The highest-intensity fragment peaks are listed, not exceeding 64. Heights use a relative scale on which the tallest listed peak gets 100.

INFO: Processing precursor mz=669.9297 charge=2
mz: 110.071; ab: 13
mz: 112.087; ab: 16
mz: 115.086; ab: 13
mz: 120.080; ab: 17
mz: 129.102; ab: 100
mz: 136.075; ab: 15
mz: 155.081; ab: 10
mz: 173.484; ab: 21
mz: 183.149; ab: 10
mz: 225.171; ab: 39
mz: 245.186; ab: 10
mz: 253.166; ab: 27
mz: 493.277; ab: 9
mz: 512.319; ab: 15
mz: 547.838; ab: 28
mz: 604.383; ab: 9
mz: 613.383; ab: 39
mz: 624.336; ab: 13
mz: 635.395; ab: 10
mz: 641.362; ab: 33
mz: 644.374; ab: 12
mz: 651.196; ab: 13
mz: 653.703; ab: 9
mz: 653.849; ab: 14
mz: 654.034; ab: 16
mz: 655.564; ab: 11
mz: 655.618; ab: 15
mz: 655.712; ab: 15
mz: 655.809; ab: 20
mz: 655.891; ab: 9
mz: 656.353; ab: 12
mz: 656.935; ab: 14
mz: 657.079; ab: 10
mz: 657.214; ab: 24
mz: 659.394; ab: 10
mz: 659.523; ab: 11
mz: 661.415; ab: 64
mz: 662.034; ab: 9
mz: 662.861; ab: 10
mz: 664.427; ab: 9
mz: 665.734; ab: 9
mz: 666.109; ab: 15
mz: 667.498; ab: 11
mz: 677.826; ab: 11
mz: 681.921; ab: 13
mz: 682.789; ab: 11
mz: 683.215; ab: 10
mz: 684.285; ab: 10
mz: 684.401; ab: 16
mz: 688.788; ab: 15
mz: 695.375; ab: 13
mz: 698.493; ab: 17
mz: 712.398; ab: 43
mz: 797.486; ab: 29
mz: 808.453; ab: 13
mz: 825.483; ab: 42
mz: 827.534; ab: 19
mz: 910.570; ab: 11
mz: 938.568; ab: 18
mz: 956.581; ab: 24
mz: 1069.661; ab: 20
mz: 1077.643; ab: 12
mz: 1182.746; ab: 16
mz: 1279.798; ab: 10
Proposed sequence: RLLEEALLRLL
Assignment confidence: near certain
Could also be: none found
Modified residues: none; Matched intensity: 44%; Cleavages seen: 10 of 10; Residues the ladder does not order: none
Peak identities: 112.087 (Imm-R-17); 245.186 (y2); 253.166 (b2-17); 512.319 (b4); 547.838 (b9^2+); 604.383 (b10^2+); 624.336 (b5-17); 641.362 (b5); 661.415 (precursor-17^2+); 684.401 (a6); 695.375 (b6-17); 698.493 (y6); 712.398 (b6); 797.486 (a7); 808.453 (b7-17); 825.483 (b7); 827.534 (y7); 910.570 (a8); 938.568 (b8); 956.581 (y8); 1069.661 (y9); 1077.643 (b9-17); 1182.746 (y10)

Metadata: The sample under study is from Homo sapiens. Sample conditions: run type: fraction series; strain: SK-N-MC expressing HLA-A*02:01; material: cells; health: Ewing sarcoma; treatment: interferon gamma; dose: 100 IU/mL; time: 24 h; extract: HLA class I peptides (bb7.2 immunoprecipitation); fraction: 7. Undigested sample; no protease applied. Instrument and fragmentation method: Orbitrap Fusion, HCD.